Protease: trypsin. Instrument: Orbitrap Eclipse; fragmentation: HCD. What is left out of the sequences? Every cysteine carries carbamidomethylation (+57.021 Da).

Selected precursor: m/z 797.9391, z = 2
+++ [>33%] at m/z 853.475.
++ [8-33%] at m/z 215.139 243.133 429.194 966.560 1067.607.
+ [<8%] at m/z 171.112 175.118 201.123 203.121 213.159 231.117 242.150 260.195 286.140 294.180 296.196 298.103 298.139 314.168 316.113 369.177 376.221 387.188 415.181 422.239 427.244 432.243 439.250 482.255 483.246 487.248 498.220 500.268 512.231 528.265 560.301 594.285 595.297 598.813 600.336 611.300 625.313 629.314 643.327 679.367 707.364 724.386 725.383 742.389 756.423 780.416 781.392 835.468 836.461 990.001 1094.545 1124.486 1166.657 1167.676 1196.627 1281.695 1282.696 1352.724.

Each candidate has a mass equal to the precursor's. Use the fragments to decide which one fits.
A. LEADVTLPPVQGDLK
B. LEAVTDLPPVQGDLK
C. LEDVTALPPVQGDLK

Candidate A.

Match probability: 0.99
Fragment annotation:
201.12	internal VT
215.14	a2
243.13	b2
260.20	y2
286.14	internal ADV
294.18	internal PPV
298.10	internal EAD-18
314.17	b3
316.11	internal EAD
387.19	internal ADVT
415.18	internal EADV
422.24	internal PPVQ
427.24	y8(2+)
429.19	b4
432.24	y4
500.27	a5
528.27	b5
560.30	y5
594.29	internal PPVQGD
611.30	b6-18
629.31	b6
724.39	b7-18
742.39	b7
756.42	y7
835.47	y8-18
836.46	y8-17
853.48	y8
966.56	y9
1067.61	y10
1166.66	y11
1281.70	y12
1282.70	y12 M+1
1352.72	y13